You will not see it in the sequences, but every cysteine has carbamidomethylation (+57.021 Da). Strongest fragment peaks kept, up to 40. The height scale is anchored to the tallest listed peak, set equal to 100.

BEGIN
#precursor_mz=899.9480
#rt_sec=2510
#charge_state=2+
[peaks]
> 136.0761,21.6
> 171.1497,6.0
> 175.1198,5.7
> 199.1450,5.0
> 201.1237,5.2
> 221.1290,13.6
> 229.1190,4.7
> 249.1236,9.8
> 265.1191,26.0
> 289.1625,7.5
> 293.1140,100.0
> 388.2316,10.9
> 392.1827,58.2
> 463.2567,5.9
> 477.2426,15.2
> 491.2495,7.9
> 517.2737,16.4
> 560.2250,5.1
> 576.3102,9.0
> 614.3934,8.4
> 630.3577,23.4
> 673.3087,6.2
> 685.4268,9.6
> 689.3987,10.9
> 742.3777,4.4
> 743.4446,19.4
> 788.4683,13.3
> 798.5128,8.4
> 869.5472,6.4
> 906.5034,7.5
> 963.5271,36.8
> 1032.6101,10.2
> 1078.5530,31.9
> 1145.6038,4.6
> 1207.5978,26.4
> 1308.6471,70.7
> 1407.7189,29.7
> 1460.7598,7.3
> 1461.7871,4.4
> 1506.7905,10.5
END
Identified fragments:
175.1198 y1
289.1625 y2
388.2316 y3
517.2737 y4
630.3577 y5
743.4446 y6
906.5034 y7
963.5271 y8
1078.5530 y9
1207.5978 y10
1308.6471 y11
1407.7189 y12
1506.7905 y13
293.1140 b2
392.1827 b3
491.2495 b4
265.1191 a2
463.2567 a4
171.1497 internal VV-CO
199.1450 internal VV
201.1237 internal VT
229.1190 internal EV
136.0761 imm. Y
Rank 1: YEVVTEDGYILEVNR, probability 99%
Modifications: none | Bonds covered: 13 of 14 | From protein: Gastric triacylglycerol lipase (LIPF, P07098) | Location: 49-63 | Protein's organism: Homo sapiens | Precursor neutral mass: 1797.881 Da

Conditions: The sample was prepared from Homo sapiens. Fragmentation | HCD.